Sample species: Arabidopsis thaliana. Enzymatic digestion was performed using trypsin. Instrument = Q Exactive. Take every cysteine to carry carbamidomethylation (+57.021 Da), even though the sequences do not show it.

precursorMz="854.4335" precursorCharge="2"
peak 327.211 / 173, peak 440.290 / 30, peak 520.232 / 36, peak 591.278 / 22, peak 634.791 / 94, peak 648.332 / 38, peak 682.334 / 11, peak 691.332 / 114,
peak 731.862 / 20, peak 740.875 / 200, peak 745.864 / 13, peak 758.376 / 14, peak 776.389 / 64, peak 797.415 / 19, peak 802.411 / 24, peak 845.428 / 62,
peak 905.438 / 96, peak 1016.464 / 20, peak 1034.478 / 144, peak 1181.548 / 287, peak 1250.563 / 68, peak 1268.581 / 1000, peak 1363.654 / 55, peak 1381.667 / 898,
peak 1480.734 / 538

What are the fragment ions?
520.232: y4
648.332: y5
776.389: y6
905.438: y7
1034.478: y8
1181.548: y9
591.278: y9²⁺
1268.581: y10
634.791: y10²⁺
1381.667: y11
691.332: y11²⁺
1480.734: y12
740.875: y12²⁺
797.415: y13²⁺
440.290: b4
758.376: y6-H2O
1016.464: y8-H2O
1250.563: y10-H2O
1363.654: y11-H2O
682.334: y11-H2O²⁺
731.862: y12-H2O²⁺
845.428: parent-H2O²⁺

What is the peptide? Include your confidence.
NIVISFEEQKEESR
Conf.: confident

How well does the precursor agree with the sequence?
The mass error is +2.9 ppm, as the calculated m/z is 854.4310.

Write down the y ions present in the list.
y4, y5, y6, y7, y8, y9, y10, y11, y12 and y13.

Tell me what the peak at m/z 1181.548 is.
m/z 1181.548 represents y9, namely the last 9 residues (FEEQKEESR), charge 1+.